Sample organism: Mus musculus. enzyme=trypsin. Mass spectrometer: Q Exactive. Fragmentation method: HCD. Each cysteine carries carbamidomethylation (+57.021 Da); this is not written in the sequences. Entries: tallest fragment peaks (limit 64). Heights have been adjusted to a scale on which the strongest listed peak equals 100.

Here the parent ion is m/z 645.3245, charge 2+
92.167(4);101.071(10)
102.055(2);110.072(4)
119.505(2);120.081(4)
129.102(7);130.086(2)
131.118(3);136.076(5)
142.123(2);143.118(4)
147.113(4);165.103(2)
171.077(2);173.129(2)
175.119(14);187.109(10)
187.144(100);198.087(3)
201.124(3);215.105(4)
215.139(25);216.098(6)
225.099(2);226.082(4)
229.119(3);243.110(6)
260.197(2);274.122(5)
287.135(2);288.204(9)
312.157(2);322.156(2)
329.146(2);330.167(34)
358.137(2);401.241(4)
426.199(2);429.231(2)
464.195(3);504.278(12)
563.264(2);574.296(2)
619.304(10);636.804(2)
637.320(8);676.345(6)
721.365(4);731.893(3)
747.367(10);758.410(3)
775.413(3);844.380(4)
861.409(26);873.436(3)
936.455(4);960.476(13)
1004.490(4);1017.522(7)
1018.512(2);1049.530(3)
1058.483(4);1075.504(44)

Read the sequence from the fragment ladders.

With a charge of 2+, the precursor at m/z 645.3245 amounts to 1288.634 Da as a neutral molecule.

y series, C-terminal end first, starting from the mass of water plus a proton (19.018):
y1 175.119: +156.101 = R
y2 288.204: +113.085 = L/I
y4 504.278: +216.074 = possibly D + T, or E + S
y5 619.304: +115.026 = D
y6 747.367: +128.063 = Q
y7 861.409: +114.042 = N
y8 960.476: +99.067 = V
y9 1075.504: +115.028 = D
MH+ exceeds the last y ion by 214.14, corresponding to possibly L/I + T

b ions, from the N-terminus, starting at a proton (1.007):
b2 215.139: +214.132 = possibly L/I + T
b3 330.167: +115.028 = D
b4 429.231: +99.064 = V

Partial sequence: [214.132 Da]DVNQD[216.074 Da]LR. Each L may be isoleucine.

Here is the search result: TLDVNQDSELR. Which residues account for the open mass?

TL weighs 214.132, for the gap of 214.132.
SE weighs 216.075, for the gap of 216.074.
Calculated mass 1288.626 Da; observed 1288.634 Da.

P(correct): 0.99
Interpreted peaks: 101.071 imm Q; 102.055 imm E; 175.119 y1+; 187.144 a2+; 201.124 int. LD-CO; 215.139 b2+; 229.119 int. LD; 243.110 int. NQ; 288.204 y2+; 312.157 b3-H2O+; 329.146 int. DVN; 330.167 b3+; 358.137 int. NQD; 401.241 a4+; 429.231 b4+; 504.278 y4+; 619.304 y5+; 636.804 precursor-NH3++; 747.367 y6+; 844.380 y7-NH3+; 861.409 y7+; 960.476 y8+; 1058.483 y9-NH3+; 1075.504 y9+